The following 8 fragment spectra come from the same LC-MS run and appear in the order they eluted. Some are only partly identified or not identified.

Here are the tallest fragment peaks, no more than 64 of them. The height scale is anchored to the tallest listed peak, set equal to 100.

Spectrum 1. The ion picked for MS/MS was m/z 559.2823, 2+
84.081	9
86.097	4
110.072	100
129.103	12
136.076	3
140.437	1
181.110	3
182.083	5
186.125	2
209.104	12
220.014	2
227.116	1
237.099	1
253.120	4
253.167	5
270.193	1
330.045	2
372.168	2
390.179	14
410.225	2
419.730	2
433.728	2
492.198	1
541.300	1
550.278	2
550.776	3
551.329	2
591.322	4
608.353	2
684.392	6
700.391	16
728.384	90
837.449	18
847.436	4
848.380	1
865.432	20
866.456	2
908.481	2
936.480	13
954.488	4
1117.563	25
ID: IRYTGHHAY
Confidence: 99%
Next best: -
Modified residues: none
Monoisotopic mass: 1116.5465 Da
Precursor error: +3.2 ppm
Explained intensity: 87%
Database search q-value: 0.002
Taxon: Homo sapiens
Fragment matches:
y1 +Y	182.083
y2 +A	253.120
y3 +H	390.179
y7	848.380
b2 +IR	270.193
b5 +YTG	591.322
b6 +H	728.384
b7 +H	865.432
b8 +A	936.480
y3-H2O	372.168
b2-NH3	253.167
b7-H2O	847.436
a6	700.391
a7	837.449
a8	908.481
p-H2O^2	550.278
p-NH3^2	550.776
p	1117.563
int HA-CO	181.110
int HA	209.104
imm(L/I)	86.097
imm(H)	110.072
imm(Y)	136.076

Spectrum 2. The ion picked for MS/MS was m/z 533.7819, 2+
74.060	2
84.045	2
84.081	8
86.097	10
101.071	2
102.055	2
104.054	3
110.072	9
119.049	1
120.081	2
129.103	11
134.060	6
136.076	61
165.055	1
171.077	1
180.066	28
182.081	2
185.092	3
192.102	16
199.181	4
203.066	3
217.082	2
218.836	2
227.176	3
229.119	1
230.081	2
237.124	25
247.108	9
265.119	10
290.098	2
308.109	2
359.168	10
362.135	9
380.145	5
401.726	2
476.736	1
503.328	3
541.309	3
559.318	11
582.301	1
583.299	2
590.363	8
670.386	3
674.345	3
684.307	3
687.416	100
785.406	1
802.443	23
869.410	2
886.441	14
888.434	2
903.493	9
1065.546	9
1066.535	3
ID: YTDPSSLRK
Confidence: 99%
Next best: -
Modified residues: none
Monoisotopic mass: 1065.5455 Da
Precursor error: +3.5 ppm
Explained intensity: 66%
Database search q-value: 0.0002
Fragment matches:
y4	503.328
y5 +S	590.363
y6 +P	687.416
y7 +D	802.443
y7^2	401.726
y8 +T	903.493
b2 +YT	265.119
b3 +D	380.145
y1-H2O	129.103
y6-NH3	670.386
b2-H2O	247.108
b3-H2O	362.135
a2	237.124
int PS	185.092
int TD	217.082
int PSSLR	541.309
imm(T)	74.060
imm(K-NH3)	84.081
imm(L/I)	86.097
imm(Y)	136.076

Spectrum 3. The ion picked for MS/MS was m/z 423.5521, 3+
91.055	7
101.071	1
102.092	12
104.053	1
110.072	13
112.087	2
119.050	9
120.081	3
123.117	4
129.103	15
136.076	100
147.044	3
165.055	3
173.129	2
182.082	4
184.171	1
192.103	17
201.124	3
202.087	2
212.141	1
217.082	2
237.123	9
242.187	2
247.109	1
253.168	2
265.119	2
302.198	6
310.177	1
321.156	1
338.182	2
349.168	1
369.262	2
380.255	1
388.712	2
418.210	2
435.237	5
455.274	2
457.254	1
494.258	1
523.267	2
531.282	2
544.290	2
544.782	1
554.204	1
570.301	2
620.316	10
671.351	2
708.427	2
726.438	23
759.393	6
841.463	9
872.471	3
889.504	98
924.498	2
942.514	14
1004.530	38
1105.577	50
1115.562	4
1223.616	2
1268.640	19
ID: YTDIRGQPRY
Confidence: 99%
Next best: -
Modified residues: none
Monoisotopic mass: 1267.6309 Da
Precursor error: +2.8 ppm
Explained intensity: 67%
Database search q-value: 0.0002
Taxon: Homo sapiens
Fragment matches:
y1 +Y	182.082
y2 +R	338.182
y3 +P	435.237
y5 +GQ	620.316
y6^2 +R	388.712
y7 +I	889.504
y8 +D	1004.530
y9 +T	1105.577
b2 +YT	265.119
b9^2	544.290
y2-NH3	321.156
y3-NH3	418.210
y6-NH3	759.393
y7-NH3	872.471
y8-NH3^2	494.258
y9-NH3^2	544.782
b2-H2O	247.109
a2	237.123
p	1268.640
int TD	217.082
int IRGQ	455.274
imm(Q)	101.071
imm(R-NH3)	112.087
imm(Y)	136.076

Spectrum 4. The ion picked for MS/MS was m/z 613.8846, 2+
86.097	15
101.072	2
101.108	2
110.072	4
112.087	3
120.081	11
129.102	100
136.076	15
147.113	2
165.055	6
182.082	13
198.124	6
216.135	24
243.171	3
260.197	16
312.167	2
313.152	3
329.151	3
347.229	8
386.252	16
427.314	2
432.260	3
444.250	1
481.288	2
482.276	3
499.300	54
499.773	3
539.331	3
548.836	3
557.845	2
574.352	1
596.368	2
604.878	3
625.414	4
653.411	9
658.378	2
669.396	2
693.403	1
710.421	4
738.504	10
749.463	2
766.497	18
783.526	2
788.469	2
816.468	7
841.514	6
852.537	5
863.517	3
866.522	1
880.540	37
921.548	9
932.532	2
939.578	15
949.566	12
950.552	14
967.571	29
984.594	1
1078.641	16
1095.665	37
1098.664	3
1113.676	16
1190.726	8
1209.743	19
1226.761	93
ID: KTRPGLLNSKL
Confidence: 99%
Next best: -
Modified residues: none
Monoisotopic mass: 1225.7507 Da
Precursor error: +3.3 ppm
Explained intensity: 53%
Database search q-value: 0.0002
Taxon: Homo sapiens
Fragment matches:
y2 +KL	260.197
y3 +S	347.229
y5 +LN	574.352
y8 +PGL	841.514
y10 +TR	1098.664
b3 +KTR	386.252
b6 +PGL	653.411
b7 +L	766.497
b8 +N	880.540
b9 +S	967.571
b10 +K	1095.665
y2-NH3	243.171
y4-NH3	444.250
b7-NH3	749.463
b8-NH3	863.517
b8-NH3^2	432.260
b9-H2O	949.566
b9-NH3	950.552
b10-NH3	1078.641
b10-H2O^2	539.331
a1	101.108
a6	625.414
a7	738.504
a8	852.537
a9	939.578
p-H2O^2	604.878
p	1226.761
imm(L/I)	86.097
imm(R-NH3)	112.087

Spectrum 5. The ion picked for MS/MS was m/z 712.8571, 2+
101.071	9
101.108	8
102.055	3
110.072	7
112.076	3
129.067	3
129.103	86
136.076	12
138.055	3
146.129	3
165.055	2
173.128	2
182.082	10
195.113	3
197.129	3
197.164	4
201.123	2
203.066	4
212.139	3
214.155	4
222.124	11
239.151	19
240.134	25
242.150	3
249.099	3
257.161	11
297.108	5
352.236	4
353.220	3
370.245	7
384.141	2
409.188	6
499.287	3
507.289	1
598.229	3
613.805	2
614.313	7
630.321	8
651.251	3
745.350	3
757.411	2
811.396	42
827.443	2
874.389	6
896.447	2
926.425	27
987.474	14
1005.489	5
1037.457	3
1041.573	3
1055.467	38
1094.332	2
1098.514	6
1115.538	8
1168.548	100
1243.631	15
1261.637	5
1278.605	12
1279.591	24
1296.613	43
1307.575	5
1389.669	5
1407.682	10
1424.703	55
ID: KQLEDGRTLSDY
Confidence: 99%
Next best: -
Modified residues: none
Monoisotopic mass: 1423.6943 Da
Precursor error: +3.7 ppm
Explained intensity: 69%
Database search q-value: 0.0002
Fragment matches:
y1 +Y	182.082
y2 +D	297.108
y3 +S	384.141
y7	811.396
y8 +D	926.425
y9 +E	1055.467
y10 +L	1168.548
y11 +Q	1296.613
b2 +KQ	257.161
b3 +L	370.245
b4 +E	499.287
b5 +D	614.313
b7 +GR	827.443
b9 +TL	1041.573
b11 +SD	1243.631
y9-H2O	1037.457
y11-H2O	1278.605
y11-NH3	1279.591
b2-H2O	239.151
b2-NH3	240.134
b3-H2O	352.236
b3-NH3	353.220
b11-NH3^2	613.805
a1	101.108
p	1424.703
int LS-CO	173.128
int LS	201.123
int SD	203.066
int QL-CO	214.155
int QL	242.150
imm(Q)	101.071
imm(E)	102.055
imm(Y)	136.076

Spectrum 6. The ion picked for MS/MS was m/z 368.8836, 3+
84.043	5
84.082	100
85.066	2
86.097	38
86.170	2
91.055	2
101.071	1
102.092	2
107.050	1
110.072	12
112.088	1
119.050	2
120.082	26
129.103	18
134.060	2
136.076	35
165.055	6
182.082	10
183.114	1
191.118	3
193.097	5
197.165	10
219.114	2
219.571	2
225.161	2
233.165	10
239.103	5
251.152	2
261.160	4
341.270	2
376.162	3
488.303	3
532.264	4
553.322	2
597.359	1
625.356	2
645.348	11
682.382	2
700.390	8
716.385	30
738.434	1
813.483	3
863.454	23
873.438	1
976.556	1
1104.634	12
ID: KIFALRHGY
Confidence: 99%
Next best: -
Modified residues: none
Monoisotopic mass: 1103.6240 Da
Precursor error: +4.5 ppm
Explained intensity: 79%
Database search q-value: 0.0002
Taxon: Homo sapiens
Fragment matches:
y1 +Y	182.082
y2 +G	239.103
y3 +H	376.162
y4 +R	532.264
y5 +L	645.348
y6 +A	716.385
y7 +F	863.454
b2-NH3	225.161
p	1104.634
int FA-CO	191.118
int FA	219.114
int IF-CO	233.165
int IF	261.160
imm(K-NH3)	84.082
imm(L/I)	86.097
imm(H)	110.072
imm(R-NH3)	112.088
imm(F)	120.082
imm(Y)	136.076

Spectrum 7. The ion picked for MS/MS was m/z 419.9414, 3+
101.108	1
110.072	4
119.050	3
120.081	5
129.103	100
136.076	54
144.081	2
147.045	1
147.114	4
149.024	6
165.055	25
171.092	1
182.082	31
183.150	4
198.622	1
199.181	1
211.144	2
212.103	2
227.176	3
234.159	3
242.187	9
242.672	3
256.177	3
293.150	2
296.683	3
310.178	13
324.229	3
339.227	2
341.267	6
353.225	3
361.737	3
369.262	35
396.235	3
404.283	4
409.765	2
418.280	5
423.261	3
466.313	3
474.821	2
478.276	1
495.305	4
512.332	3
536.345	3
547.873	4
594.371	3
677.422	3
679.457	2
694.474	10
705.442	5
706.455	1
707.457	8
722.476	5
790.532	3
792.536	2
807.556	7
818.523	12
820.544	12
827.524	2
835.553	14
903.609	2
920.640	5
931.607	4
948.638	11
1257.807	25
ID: KQRVPILLKY
Confidence: 99%
Next best: -
Modified residues: none
Monoisotopic mass: 1256.7969 Da
Precursor error: +4.4 ppm
Explained intensity: 47%
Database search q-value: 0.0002
Taxon: Homo sapiens
Fragment matches:
y1 +Y	182.082
y2 +K	310.178
y3 +L	423.261
y4 +L	536.345
b4	512.332
b6 +PI	722.476
b6^2	361.737
b7 +L	835.553
b7^2	418.280
b8 +L	948.638
b8^2	474.821
y2-NH3	293.150
b3-NH3	396.235
b3-NH3^2	198.622
b4-NH3	495.305
b5-NH3^2	296.683
b6-NH3	705.442
b6-NH3^2	353.225
b7-NH3	818.523
b7-NH3^2	409.765
b8-NH3	931.607
b8-NH3^2	466.313
a1	101.108
a6	694.474
a7	807.556
a8	920.640
p	1257.807
int PIL	324.229
imm(Y)	136.076

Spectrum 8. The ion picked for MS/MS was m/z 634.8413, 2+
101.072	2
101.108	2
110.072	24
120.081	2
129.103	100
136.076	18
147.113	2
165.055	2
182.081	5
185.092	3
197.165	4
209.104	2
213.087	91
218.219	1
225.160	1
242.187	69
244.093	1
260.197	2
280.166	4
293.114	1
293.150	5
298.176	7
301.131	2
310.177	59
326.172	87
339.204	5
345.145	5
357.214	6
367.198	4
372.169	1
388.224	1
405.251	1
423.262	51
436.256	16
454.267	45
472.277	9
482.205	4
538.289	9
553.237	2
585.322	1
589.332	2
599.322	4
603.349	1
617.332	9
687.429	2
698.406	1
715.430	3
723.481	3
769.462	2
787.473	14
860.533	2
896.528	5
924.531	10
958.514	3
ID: no reliable match

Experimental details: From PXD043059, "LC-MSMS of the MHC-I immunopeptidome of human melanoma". The sample material stems from Homo sapiens. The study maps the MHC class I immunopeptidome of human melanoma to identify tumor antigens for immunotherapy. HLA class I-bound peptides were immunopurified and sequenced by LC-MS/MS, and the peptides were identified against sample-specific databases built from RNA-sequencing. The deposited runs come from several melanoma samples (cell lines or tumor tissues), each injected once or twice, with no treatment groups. Sample conditions: extract: MHC class I immunoprecipitated peptides. Protease treatment was omitted before the peptides were measured. The instrument used was orbitrap.